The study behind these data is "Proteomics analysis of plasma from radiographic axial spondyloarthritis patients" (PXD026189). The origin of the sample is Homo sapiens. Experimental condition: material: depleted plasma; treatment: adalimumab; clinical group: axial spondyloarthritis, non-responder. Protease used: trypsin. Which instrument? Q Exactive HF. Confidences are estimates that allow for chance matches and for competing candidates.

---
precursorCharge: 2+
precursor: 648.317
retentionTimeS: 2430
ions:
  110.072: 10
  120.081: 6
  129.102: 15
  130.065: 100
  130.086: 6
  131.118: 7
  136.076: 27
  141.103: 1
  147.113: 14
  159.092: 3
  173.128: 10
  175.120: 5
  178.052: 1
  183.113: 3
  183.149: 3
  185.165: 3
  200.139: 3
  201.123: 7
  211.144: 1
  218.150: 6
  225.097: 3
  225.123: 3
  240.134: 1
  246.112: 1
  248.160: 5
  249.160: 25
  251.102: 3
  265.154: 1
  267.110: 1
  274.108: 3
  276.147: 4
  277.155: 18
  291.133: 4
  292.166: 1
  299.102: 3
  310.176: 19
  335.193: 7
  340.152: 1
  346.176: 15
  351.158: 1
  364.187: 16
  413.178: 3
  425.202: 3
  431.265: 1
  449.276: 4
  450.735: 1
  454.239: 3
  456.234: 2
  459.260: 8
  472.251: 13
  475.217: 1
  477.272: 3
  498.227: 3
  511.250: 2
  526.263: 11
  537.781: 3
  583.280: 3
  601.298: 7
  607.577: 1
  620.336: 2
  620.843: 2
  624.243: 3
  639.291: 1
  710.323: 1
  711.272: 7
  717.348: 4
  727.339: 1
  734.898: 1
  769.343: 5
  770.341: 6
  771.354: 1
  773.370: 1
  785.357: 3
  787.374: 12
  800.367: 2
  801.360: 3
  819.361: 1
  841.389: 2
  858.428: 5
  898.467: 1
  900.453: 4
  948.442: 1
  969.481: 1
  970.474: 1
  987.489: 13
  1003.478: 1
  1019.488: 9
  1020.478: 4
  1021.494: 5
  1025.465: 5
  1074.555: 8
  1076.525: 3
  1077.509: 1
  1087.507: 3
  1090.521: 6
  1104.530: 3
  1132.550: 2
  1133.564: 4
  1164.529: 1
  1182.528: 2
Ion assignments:
m/z 147.113: y1
m/z 248.160: y2
m/z 335.193: y3
m/z 472.251: y4
m/z 601.298: y5
m/z 819.361: y6
m/z 1019.488: y8
m/z 277.155: b2
m/z 364.187: b3
m/z 477.272: b4
m/z 129.102: y1-H2O
m/z 130.086: y1-NH3
m/z 454.239: y4-H2O
m/z 583.280: y5-H2O
m/z 801.360: y6-H2O
m/z 1164.529: y9-H2O
m/z 346.176: b3-H2O
m/z 459.260: b4-H2O
m/z 249.160: a2
m/z 449.276: a4
m/z 110.072: immonium H
m/z 136.076: immonium Y
m/z 159.092: immonium W
Leading candidate: IYSLW(diox)EHSTK
Estimated probability: 0.90
Elemental formula: C59H86N14O19
Backbone bonds with an ion: 8 of 9
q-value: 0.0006
Source protein: Apolipoprotein B-100 (APOB, P04114)
Position in protein: 3559-3568
Taxon: Homo sapiens
Stretches of unproven order: I1-Y2